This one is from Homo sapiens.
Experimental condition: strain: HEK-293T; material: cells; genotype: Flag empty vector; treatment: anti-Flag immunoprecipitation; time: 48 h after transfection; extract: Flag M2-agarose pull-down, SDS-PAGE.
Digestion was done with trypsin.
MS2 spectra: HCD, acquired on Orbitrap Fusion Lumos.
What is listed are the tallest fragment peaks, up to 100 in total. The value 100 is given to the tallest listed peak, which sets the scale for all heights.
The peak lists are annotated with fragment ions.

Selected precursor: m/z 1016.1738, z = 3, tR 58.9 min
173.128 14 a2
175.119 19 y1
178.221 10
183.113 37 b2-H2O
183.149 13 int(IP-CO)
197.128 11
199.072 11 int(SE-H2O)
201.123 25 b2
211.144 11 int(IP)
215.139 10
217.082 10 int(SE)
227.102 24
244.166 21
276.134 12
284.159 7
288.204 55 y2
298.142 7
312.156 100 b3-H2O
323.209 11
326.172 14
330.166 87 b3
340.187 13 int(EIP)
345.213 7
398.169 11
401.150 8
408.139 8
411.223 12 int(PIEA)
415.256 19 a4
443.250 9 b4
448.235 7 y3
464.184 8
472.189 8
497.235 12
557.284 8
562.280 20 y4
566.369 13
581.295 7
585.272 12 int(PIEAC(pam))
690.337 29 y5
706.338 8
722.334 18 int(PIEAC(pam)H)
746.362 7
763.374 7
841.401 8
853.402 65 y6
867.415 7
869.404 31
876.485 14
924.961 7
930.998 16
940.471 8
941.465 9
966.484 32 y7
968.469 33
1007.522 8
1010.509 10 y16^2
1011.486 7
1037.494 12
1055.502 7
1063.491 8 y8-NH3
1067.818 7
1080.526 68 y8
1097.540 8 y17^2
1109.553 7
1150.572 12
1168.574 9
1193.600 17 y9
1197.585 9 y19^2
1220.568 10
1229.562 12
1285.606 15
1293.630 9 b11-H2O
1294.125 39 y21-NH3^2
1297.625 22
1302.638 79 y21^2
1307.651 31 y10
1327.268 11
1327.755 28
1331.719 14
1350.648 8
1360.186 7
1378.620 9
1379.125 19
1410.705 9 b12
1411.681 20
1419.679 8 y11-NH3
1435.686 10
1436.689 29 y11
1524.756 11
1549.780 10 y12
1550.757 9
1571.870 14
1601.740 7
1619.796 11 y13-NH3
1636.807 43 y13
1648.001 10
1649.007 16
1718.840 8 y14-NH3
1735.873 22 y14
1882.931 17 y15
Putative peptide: LSEIPIEAC(pam)HFVSLENLNLYQNC(cam)IR (70%) or anything else (30%)